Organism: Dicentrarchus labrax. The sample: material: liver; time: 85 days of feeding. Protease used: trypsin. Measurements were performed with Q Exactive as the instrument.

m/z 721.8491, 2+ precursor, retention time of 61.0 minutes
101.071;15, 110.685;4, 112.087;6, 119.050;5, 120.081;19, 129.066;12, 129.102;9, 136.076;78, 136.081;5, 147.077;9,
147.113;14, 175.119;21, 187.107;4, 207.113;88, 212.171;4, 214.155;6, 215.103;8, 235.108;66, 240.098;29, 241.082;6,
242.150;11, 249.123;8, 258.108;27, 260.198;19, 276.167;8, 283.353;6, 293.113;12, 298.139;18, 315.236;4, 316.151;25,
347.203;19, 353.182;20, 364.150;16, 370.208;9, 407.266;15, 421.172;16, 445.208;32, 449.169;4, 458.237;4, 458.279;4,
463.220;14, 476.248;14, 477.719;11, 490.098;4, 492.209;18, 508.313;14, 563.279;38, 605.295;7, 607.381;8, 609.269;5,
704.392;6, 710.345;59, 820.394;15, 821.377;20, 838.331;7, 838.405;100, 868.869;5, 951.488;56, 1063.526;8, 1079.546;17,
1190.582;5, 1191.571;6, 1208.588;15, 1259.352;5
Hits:
* AYEQIQFSEATR: 0.99
Elemental formula: C63H95N17O22 | Calculated monoisotopic mass: 1441.6838 Da | Mass error: -0.1 ppm | Share of listed intensity explained: 72% | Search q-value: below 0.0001 | Taxon: Dicentrarchus labrax | Order not shown by the fragments: A1-Y2
Fragment ions: immonium Q = 101.07, immonium R-NH3 = 112.09, immonium F = 120.08, immonium Y = 136.08, y(1) = 175.12, a(2) = 207.11, internal-QI-CO = 214.16, b(2) = 235.11, internal-EQ-H2O = 240.10, internal-QI = 242.15, internal-EQ = 258.11, y(2) = 276.17, internal-YE = 293.11, y(3) = 347.20, b(3) = 364.15, internal-QIQ = 370.21, internal-YEQ = 421.17, y(4)-H2O = 458.24, y(4) = 476.25, b(4) = 492.21, y(5) = 563.28, b(5) = 605.30, y(6) = 710.35, y(7)-H2O = 820.39, y(7)-NH3 = 821.38, y(7) = 838.41, y(8) = 951.49, y(9) = 1079.55, y(10)-H2O = 1190.58, y(10)-NH3 = 1191.57, y(10) = 1208.59